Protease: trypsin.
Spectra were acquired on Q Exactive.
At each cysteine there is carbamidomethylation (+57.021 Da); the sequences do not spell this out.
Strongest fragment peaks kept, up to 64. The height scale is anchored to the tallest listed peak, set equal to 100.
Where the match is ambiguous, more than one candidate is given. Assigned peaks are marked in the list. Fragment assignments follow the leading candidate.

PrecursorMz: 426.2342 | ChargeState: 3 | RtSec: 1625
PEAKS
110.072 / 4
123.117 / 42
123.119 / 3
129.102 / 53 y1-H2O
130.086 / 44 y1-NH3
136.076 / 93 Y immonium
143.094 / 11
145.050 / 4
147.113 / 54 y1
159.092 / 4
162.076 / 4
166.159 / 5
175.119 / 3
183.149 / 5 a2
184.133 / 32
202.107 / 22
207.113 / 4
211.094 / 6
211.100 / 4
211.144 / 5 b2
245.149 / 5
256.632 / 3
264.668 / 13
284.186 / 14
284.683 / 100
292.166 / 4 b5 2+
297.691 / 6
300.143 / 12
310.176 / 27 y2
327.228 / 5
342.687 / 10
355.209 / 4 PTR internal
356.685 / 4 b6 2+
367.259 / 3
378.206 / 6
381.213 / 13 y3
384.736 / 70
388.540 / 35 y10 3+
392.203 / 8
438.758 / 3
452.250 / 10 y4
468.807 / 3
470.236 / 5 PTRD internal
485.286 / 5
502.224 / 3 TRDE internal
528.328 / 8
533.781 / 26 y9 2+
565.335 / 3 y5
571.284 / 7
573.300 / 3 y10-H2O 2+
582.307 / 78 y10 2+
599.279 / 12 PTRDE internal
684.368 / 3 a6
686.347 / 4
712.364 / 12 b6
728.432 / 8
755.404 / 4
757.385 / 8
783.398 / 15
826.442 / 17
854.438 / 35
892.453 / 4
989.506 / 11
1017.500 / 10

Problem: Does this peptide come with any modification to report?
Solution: No reportable modification.

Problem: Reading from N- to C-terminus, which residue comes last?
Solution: Lysine, symbol K.

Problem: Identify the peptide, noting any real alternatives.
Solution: LPTRDELAAYK [0.99]